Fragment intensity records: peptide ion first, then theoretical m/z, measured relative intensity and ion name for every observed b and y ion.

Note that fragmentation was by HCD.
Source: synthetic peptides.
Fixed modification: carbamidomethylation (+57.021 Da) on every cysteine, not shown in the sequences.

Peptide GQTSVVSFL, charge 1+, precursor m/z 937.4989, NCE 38
186.087,100 b_2;
279.170,19 y_2;
287.135,37 b_3;
374.167,10 b_4;
473.235,8 b_5

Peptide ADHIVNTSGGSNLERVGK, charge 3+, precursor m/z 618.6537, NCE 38
147.113,21 y_1;
204.134,14 y_2;
303.203,4 y_3;
324.130,100 b_3;
376.190,3 b_7^2+;
408.240,3 y_7^2+;
437.214,38 b_4;
459.304,18 y_4;
480.267,3 y_9^2+;
508.778,6 y_10^2+;
536.283,23 b_5;
552.294,3 y_11^2+;
588.346,42 y_5;
602.818,4 y_12^2+;
650.326,16 b_6;
659.839,4 y_13^2+;
701.430,29 y_6;
709.373,3 y_14^2+;
751.373,7 b_7;
815.473,23 y_7;
902.505,15 y_8;
952.448,3 b_10;
959.527,15 y_9;
1016.548,37 y_10;
1039.480,3 b_11;
1103.580,23 y_11;
1204.628,3 y_12;
1318.671,3 y_13

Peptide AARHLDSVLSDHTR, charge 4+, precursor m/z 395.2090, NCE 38
143.081,2 b_2;
175.119,50 y_1;
207.116,24 y_3^2+;
218.624,15 b_4^2+;
264.630,4 y_4^2+;
275.166,7 b_5^2+;
276.167,60 y_2;
299.183,83 b_3;
308.146,13 y_5^2+;
332.680,50 b_6^2+;
364.688,10 y_6^2+;
376.196,35 b_7^2+;
413.226,100 y_3;
414.222,22 y_7^2+;
425.730,5 b_8^2+;
436.242,82 b_4;
528.253,26 y_4;
549.326,6 b_5;
615.284,80 y_5;
664.353,26 b_6;
728.369,51 y_6;
751.385,24 b_7;
827.437,7 y_7;
850.453,8 b_8

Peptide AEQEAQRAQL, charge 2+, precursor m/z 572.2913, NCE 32
132.102,9 y_1;
201.087,48 b_2;
260.160,5 y_2;
329.146,31 b_3;
331.198,2 y_3;
343.701,2 y_6^2+;
407.196,6 b_7^2+;
442.715,2 b_8^2+;
458.188,11 b_4;
472.251,3 y_8^2+;
487.299,30 y_4;
506.744,2 b_9^2+;
529.225,3 b_5;
615.357,44 y_5;
686.394,98 y_6;
813.385,22 b_7;
815.437,100 y_7;
884.422,16 b_8;
943.496,67 y_8;
1012.481,6 b_9